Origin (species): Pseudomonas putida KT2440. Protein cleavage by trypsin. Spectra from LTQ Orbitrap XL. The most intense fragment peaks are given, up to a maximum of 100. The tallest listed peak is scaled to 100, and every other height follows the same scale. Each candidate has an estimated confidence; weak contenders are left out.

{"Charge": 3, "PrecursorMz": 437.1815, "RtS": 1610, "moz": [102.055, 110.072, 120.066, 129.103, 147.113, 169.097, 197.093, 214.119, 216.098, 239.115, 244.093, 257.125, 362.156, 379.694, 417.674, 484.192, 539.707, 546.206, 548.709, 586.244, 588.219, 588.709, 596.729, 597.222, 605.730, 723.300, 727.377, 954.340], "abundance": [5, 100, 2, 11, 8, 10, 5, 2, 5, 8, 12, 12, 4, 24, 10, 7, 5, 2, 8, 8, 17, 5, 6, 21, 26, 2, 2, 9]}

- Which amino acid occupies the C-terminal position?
  T, that is, threonine.

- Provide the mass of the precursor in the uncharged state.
  1308.523 Da, i.e. (m/z − 1.00728) × 3.

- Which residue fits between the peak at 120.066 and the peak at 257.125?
  A residue mass of 137.059, that of histidine (H), matches the observed gap of 137.059.

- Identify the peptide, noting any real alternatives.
  VNEDEHEEAHT
Confidence: secure, 99%

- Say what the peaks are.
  {"y1 +T": 120.066, "y2 +H": 257.125, "y5 +EEA": 586.244, "y6 +H": 723.300, "y6²⁺": 362.156, "y8²⁺ +DE": 484.192, "y9²⁺ +E": 548.709, "y10²⁺ +N": 605.730, "b2 +VN": 214.119, "y1-H2O": 102.055, "y2-H2O": 239.115, "y7-H2O²⁺": 417.674, "y9-H2O²⁺": 539.707, "y10-H2O²⁺": 596.729, "y10-NH3²⁺": 597.222, "b2-NH3": 197.093, "NE-CO internal": 216.098, "NE internal": 244.093, "immonium H": 110.072}

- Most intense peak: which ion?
  The ion immonium H gives the peak at m/z 110.072; it corresponds to the immonium ion of histidine.